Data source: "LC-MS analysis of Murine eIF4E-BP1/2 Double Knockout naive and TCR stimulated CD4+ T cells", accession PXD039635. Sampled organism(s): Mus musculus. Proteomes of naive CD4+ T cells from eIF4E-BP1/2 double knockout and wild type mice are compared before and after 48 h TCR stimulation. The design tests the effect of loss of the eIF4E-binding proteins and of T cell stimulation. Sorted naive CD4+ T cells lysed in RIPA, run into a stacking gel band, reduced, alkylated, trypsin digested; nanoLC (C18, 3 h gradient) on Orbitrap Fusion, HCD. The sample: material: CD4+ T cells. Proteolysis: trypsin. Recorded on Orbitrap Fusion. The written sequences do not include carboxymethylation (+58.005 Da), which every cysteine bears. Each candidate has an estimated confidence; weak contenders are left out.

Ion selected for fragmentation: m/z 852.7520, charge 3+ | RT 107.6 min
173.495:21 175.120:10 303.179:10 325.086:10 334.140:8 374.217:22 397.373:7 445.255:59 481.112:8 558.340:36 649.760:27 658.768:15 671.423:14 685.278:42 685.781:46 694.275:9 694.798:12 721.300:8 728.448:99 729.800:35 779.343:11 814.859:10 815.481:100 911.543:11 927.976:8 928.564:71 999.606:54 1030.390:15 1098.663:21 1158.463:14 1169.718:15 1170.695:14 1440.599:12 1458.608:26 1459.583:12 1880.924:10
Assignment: YCTFNDDIQGTAAVALSGLLAAQR, probability 0.99
Mods: only the fixed ones
Monoisotopic mass: 2555.2326 Da
Error: +0.6 ppm
Explained intensity: 66%
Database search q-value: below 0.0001
From protein: NAD-dependent malic enzyme, mitochondrial (Me2, Q99KE1)
Organism: Mus musculus
Observed mass: 2555.234 Da
Fragment matches:
| m/z | ion |
|---|---|
| 175.120 | y1+ |
| 303.179 | y2+ |
| 325.086 | b2+ |
| 374.217 | y3+ |
| 445.255 | y4+ |
| 558.340 | y5+ |
| 671.423 | y6+ |
| 728.448 | y7+ |
| 815.481 | y8+ |
| 911.543 | y9-NH3+ |
| 928.564 | y9+ |
| 999.606 | y10+ |
| 1030.390 | b8+ |
| 1098.663 | y11+ |
| 1158.463 | b9+ |
| 1169.718 | y12+ |
| 1440.599 | b13-H2O+ |
| 1458.608 | b13+ |